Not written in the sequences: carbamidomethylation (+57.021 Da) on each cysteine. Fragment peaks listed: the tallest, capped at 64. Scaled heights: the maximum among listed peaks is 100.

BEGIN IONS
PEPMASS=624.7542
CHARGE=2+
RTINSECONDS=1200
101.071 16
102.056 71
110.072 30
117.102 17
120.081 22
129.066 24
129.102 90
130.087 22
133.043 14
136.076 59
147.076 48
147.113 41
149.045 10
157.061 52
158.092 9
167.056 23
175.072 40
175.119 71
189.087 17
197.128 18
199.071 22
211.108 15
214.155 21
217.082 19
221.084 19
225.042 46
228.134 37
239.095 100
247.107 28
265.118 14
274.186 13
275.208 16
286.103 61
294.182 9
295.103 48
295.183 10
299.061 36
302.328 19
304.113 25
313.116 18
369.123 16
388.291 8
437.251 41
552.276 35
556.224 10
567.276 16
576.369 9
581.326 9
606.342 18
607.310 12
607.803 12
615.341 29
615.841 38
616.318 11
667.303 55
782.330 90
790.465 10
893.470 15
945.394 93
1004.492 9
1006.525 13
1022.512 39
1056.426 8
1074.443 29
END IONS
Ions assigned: 102.06 -> E immonium | 136.08 -> Y immonium | 147.08 -> a2 | 157.06 -> b2-H2O | 158.09 -> y1-NH3 | 175.07 -> b2 | 175.12 -> y1 | 274.19 -> y2 | 286.10 -> b3-H2O | 304.11 -> b3 | 437.25 -> y3 | 552.28 -> y4 | 667.30 -> y5 | 782.33 -> y6 | 945.39 -> y7 | 1056.43 -> y8-H2O | 1074.44 -> y8
Best match: SSEYDDDYVR
Posterior probability: 0.99
Modified residues: none | Formula: C52H73N13O23 | Calculated monoisotopic mass: 1247.4942 Da | Precursor error: -0.3 ppm | Share of listed intensity explained: 42% | Bond coverage: 8 of 9 | Observed mass: 1247.494 Da | Order taken from the database: none

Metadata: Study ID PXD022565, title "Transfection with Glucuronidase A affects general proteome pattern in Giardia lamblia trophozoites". Source species: Giardia duodenalis assemblage B. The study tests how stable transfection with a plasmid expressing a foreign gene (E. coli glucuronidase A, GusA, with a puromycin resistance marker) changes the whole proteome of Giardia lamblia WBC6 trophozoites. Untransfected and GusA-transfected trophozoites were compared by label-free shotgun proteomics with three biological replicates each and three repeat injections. Proteolysis was carried out with trypsin. Fragmentation was carried out by HCD, with Q Exactive HF as the instrument.